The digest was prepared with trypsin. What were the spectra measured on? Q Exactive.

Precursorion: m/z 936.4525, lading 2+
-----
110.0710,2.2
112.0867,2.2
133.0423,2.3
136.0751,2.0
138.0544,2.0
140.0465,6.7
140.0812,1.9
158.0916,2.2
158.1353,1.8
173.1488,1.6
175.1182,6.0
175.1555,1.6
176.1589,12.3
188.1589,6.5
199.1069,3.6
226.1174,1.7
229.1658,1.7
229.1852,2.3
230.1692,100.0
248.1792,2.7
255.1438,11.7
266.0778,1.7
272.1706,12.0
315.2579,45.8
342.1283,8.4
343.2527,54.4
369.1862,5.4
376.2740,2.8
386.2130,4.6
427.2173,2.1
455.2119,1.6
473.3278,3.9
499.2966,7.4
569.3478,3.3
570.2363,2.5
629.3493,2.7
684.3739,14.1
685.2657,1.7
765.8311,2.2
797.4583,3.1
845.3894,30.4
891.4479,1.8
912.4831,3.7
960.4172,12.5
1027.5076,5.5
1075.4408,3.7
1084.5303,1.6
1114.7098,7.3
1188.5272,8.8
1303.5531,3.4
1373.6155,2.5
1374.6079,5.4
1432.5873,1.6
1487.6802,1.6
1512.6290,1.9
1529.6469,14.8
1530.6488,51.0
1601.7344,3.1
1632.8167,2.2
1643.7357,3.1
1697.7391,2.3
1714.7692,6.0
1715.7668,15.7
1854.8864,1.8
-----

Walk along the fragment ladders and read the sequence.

Precursor m/z = 936.4525, charge = 2+, neutral mass = 1870.890 Da.

y series, read from the C-terminus, beginning at water plus a proton (19.018):
y1 175.1182: +156.1004 = R
y2 272.1706: +97.0524 = P
y3 386.2130: +114.0424 = N
y4 499.2966: +113.0836 = L/I
y? 845.3894: +346.0928 = possibly C(+57.02) + W
y? 960.4172: +115.0278 = D
y? 1075.4408: +115.0236 = D
y? 1188.5272: +113.0864 = L/I
y? 1303.5531: +115.0259 = D
y? 1432.5873: +129.0342 = E
y? 1529.6469: +97.0596 = P
From the final y ion to the whole peptide (MH+): 342.25 = L/I with the terminal +229.16

From the N-terminus, the b series, with one proton (1.007) as its origin:
b1 343.2527: +342.2454 = L/I with the terminal +229.16
b3 569.3478: +226.0951 = possibly E + P
b4 684.3739: +115.0261 = D
b5 797.4583: +113.0844 = L/I
b6 912.4831: +115.0248 = D
b7 1027.5076: +115.0245 = D
b8 1084.5303: +57.0227 = G
b10 1373.6155: +289.0852 = possibly C(+57.02) + E

Together the steps give [+229.1629]-LPEDLDDG[289.0852 Da]LNPR, with each open stretch written as its mass. Leu and Ile weigh the same, so both are written L.

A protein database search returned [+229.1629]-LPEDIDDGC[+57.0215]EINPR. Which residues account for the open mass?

C[+57.0215]E weighs 289.073, for the gap of 289.0852.
Its calculated mass is 1870.893 Da, and the precursor gives 1870.890.

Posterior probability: 0.99
Peak identities: 112.0867 imm. R-NH3; 133.0423 imm. C(cam); 158.0916 y1-NH3; 175.1182 y1; 230.1692 intact tag; 255.1438 y2-NH3; 272.1706 y2; 315.2579 a1; 342.1283 internal PED; 343.2527 b1; 369.1862 y3-NH3; 386.2130 y3; 455.2119 internal PEDI; 499.2966 y4; 569.3478 b3; 570.2363 internal PEDID; 684.3739 b4; 685.2657 internal PEDIDD; 797.4583 b5; 845.3894 y7; 912.4831 b6; 960.4172 y8; 1027.5076 b7; 1075.4408 y9; 1084.5303 b8; 1188.5272 y10; 1303.5531 y11; 1373.6155 b10; 1432.5873 y12; 1512.6290 y13-NH3; 1529.6469 y13